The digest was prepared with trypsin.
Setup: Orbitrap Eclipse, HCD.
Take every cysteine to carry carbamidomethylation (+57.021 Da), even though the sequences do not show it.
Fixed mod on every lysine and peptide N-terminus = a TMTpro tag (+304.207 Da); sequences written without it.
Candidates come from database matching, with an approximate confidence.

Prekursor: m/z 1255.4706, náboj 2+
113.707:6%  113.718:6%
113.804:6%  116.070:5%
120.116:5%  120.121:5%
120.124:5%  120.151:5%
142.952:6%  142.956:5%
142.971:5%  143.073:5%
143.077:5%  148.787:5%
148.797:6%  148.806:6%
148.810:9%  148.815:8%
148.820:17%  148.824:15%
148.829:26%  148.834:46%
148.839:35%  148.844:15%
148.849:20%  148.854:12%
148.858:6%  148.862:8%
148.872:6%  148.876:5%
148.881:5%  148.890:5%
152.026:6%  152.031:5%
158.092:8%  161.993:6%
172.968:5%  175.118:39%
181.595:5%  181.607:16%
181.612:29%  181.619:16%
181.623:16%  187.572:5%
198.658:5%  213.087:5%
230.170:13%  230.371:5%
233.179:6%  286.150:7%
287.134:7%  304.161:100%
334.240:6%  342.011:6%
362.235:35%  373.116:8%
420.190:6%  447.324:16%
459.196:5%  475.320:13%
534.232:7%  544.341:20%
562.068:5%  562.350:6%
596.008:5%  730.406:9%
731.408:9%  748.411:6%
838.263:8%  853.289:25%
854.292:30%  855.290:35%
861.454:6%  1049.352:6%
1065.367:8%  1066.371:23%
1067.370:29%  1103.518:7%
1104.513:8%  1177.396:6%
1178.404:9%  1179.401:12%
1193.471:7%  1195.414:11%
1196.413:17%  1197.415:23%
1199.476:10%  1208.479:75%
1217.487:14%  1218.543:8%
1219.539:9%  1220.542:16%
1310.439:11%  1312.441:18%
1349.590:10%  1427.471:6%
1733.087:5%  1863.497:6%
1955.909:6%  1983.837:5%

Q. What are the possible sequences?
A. GLS(ph)GEEEDDEPDCCNDER, probability 0.99

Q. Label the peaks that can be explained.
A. {"175.12": "y1", "304.16": "y2", "853.29": "y6", "1065.37": "y8", "362.24": "b1", "475.32": "b2", "158.09": "y1-NH3", "286.15": "y2-H2O", "287.13": "y2-NH3", "544.34": "b3-H3PO4", "730.41": "b5-H3PO4", "1103.52": "b8-H3PO4", "1218.54": "b9-H3PO4", "334.24": "a1", "447.32": "a2", "373.12": "int PDC", "1104.51": "b8-H3PO4 M+1", "1219.54": "b9-H3PO4 M+1"}